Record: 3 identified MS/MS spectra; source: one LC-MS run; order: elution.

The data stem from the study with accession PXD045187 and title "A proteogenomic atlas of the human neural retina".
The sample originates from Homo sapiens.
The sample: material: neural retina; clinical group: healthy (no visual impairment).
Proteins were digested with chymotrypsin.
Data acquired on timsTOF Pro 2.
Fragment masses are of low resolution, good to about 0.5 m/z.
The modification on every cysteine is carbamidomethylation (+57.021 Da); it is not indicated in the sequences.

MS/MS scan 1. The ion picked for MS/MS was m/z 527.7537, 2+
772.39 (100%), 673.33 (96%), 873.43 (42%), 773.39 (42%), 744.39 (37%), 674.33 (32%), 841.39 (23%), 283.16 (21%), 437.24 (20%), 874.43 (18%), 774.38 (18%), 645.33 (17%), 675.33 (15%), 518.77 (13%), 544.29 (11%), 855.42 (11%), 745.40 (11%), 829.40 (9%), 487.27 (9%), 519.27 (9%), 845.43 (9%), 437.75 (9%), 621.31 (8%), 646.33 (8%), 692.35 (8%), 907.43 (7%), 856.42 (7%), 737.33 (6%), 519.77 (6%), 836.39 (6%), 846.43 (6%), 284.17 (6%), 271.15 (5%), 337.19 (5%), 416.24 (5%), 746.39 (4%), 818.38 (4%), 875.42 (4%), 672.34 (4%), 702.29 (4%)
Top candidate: MRQAGEVTY (very high, 98%)
Chemical formula: C44H71N13O15S | Error: +1.4 ppm | Matched intensity: 69%
Interpreted peaks:
b2-NH3: 271.15
y2: 283.16
b6^2+: 337.19
b3: 416.24
b8^2+: 437.24
b4: 487.27
precursor-H2O^2+: 518.77
b5: 544.29
y6-H2O: 621.31
a6: 645.33
b6: 673.33
b6 isotope: 674.33
b7: 772.39
b7 isotope: 773.39
a8: 845.43
b8-H2O: 855.42
b8: 873.43
b8 isotope: 874.43

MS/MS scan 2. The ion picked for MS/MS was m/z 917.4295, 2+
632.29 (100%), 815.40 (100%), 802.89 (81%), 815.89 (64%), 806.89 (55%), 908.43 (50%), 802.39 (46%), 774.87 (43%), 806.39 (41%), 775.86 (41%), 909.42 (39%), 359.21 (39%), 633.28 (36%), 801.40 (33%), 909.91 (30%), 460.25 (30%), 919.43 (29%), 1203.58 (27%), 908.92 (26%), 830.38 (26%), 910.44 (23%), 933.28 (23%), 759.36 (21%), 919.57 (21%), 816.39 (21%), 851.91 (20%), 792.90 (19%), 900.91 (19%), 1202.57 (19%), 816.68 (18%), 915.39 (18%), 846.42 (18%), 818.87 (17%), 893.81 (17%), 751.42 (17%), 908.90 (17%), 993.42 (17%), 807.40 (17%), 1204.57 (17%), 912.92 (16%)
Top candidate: MVQTGDPTGTGRGGNSIW (very high, 99%)
Chemical formula: C76H120N24O27S | Error: -1.7 ppm | Matched intensity: 34% | Taxon: Homo sapiens
Interpreted peaks:
b3: 359.21
b4: 460.25
b6: 632.29
y16^2+ or a8: 802.39
b17^2+: 815.40
b8: 830.38
y8: 846.42
y17^2+: 851.91
precursor-H2O^2+: 908.43
y12: 1202.57

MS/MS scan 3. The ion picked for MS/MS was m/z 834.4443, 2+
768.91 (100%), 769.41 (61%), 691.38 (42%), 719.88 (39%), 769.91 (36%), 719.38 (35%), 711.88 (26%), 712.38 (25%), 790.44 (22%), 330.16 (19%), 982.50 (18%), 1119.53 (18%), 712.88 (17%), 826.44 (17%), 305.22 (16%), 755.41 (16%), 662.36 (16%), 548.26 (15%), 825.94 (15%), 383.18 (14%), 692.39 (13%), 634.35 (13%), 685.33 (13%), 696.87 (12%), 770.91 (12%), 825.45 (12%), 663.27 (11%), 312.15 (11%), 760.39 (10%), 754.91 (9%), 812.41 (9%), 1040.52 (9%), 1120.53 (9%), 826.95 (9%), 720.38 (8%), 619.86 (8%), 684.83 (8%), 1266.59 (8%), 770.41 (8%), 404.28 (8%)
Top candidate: LKGGGGGGGGGGGLGGGLGNVL (high, 90%)
Chemical formula: C69H118N24O24 | Error: -0.6 ppm | Matched intensity: 28% | Taxon: Homo sapiens
Interpreted peaks:
b19^2+: 662.36
b20^2+: 719.38
b11: 755.41
b21^2+: 768.91
b12: 812.41
precursor-H2O^2+: 825.45
b14: 982.50
b18: 1266.59